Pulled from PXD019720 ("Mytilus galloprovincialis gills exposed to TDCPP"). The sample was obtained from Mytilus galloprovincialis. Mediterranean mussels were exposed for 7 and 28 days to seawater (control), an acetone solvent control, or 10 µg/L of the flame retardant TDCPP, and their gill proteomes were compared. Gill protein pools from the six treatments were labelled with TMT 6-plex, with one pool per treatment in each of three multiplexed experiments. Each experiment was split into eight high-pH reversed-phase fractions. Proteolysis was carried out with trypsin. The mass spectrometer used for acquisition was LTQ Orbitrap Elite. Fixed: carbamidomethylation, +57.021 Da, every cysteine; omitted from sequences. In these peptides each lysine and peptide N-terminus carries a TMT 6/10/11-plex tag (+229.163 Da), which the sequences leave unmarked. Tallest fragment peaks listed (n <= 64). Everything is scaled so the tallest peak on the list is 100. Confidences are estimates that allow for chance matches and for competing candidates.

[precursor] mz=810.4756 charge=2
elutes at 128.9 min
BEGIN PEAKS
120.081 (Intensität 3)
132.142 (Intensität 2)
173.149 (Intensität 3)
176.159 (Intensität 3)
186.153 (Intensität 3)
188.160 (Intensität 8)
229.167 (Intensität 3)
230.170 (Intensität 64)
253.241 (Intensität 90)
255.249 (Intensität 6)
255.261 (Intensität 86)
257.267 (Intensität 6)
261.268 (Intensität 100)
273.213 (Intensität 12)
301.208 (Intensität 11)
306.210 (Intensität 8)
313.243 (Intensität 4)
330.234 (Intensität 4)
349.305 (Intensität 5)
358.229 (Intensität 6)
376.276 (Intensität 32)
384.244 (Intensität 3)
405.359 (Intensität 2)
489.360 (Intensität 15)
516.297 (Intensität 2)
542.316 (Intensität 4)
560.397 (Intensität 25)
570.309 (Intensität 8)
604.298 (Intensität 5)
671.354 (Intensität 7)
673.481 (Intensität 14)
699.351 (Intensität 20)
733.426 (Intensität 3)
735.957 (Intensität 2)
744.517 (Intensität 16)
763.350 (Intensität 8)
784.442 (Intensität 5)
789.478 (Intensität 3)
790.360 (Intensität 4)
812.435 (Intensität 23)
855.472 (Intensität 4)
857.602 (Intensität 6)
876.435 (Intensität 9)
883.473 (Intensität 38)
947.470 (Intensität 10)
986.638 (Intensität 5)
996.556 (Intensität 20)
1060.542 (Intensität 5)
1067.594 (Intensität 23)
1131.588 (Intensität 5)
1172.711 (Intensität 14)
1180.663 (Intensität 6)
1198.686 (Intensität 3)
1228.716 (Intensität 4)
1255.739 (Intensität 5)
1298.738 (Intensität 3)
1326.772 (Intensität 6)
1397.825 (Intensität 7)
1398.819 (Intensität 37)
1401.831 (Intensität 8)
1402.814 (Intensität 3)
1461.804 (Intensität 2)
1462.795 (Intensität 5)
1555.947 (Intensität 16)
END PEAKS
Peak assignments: whole tag = 230.17, a1 = 273.21, b1 = 301.21, y1 = 376.28, b2-CH4SO = 384.24, y2 = 489.36, y3 = 560.40, b4-CH4SO = 570.31, y4 = 673.48, b5-CH4SO = 699.35, y5 = 744.52, b5 = 763.35, b6-CH4SO = 812.44, y6 = 857.60, b6 = 876.44, b7-CH4SO = 883.47, b7 = 947.47, y7 = 986.64, b8-CH4SO = 996.56, b9-CH4SO = 1067.59, b9 = 1131.59, y9 = 1172.71, y10-CH4SO = 1255.74
Leading candidate: AM(ox)GEELAIAIK
P(correct): 99%
Modified residues: oxidation on M2 | Precursor error: -0.2 ppm | Bond coverage: 9 of 10 | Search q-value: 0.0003 | Protein: Translation initiation factor 5A (MGAL_10B070807, A0A8B6BUC5) | Protein positions: 143-153 | Organism: Mytilus galloprovincialis | Observed mass: 1618.937 Da | Residues whose order the peaks leave open: G3-E4